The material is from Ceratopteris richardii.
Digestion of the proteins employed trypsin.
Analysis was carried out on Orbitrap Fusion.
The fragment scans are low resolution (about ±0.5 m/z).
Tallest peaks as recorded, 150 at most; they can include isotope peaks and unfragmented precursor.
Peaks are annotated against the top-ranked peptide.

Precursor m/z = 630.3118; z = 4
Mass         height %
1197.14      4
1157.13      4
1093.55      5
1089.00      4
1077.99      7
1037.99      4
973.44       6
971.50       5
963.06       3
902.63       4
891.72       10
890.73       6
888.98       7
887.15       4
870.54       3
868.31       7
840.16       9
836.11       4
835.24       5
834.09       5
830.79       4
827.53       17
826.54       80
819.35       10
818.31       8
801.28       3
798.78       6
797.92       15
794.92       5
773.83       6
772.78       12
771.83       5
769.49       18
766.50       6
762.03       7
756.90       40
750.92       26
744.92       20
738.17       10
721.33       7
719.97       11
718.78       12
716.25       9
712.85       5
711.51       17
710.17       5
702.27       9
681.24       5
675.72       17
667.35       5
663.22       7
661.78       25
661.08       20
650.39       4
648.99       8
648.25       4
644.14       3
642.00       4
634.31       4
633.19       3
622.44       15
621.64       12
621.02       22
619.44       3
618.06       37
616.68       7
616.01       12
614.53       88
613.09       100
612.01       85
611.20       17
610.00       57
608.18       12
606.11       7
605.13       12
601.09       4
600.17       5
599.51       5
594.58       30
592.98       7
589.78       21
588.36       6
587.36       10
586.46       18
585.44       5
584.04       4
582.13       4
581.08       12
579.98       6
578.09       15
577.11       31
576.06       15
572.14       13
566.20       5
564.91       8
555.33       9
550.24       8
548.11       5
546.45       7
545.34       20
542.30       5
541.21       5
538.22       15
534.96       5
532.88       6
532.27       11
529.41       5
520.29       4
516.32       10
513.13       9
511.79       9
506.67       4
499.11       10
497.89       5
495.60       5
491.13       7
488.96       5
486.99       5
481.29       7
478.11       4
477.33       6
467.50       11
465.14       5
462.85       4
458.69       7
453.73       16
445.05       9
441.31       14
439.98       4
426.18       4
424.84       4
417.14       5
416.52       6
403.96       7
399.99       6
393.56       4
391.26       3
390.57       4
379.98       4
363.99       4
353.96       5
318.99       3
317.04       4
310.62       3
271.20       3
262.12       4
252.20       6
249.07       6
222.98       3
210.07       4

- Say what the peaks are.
  973.44 y_9, 613.09 y_11^2+ +NH, 661.78 y_12^2+ +P, 718.78 y_13^2+ +D, 769.49 y_14^2+ +T, 797.92 y_15^2+ +G, 826.54 y_16^2+ +G, 756.90 y_22^3+, 477.33 b_4, 819.35 y_8-NH3

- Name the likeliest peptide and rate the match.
    HIILVGSM(ox)GGTDPNHHLNSFGNGK | 99%

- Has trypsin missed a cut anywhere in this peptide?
  It has none.